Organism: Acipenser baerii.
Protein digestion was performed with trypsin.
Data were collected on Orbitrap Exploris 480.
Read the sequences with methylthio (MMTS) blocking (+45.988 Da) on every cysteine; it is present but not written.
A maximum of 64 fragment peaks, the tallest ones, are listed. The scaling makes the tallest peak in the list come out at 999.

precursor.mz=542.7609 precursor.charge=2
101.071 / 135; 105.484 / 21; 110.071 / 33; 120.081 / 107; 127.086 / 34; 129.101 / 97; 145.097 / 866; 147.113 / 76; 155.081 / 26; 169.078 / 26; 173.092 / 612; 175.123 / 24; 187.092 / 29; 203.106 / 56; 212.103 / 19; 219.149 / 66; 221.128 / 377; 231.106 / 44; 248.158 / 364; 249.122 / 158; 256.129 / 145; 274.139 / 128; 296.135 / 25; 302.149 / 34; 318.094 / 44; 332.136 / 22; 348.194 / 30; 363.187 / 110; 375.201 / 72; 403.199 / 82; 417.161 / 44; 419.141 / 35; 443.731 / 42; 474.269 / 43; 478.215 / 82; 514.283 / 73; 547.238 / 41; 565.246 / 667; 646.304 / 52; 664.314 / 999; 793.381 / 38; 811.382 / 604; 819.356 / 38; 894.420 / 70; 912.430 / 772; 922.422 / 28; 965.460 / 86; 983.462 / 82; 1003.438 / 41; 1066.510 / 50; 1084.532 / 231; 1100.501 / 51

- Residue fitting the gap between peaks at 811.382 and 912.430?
  The gap is 101.048, which matches threonine (T), residue mass 101.048.

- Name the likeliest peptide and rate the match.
  TATFVSDDTK
Posterior probability: 99%

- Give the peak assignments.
  120.08: immonium F; 129.10: y1-H2O; 145.10: a2; 147.11: y1; 155.08: b2-H2O; 173.09: b2; 221.13: internal TF-CO; 248.16: y2; 249.12: internal TF; 256.13: b3-H2O; 274.14: b3; 318.09: internal SDD; 348.19: internal TFV; 363.19: y3; 403.20: b4-H2O; 417.16: internal VSDD; 419.14: internal SDDT; 478.22: y4; 547.24: y5-H2O; 565.25: y5; 646.30: y6-H2O; 664.31: y6; 811.38: y7; 819.36: b8-H2O; 894.42: y8-H2O; 912.43: y8; 965.46: y9-H2O; 983.46: y9

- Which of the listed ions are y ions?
  y1, y2, y3, y4, y5, y6, y7, y8 and y9.

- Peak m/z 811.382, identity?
  m/z: 811.382 | Ion: y7 | Description: the last 7 residues (FVSDDTK), charge 1+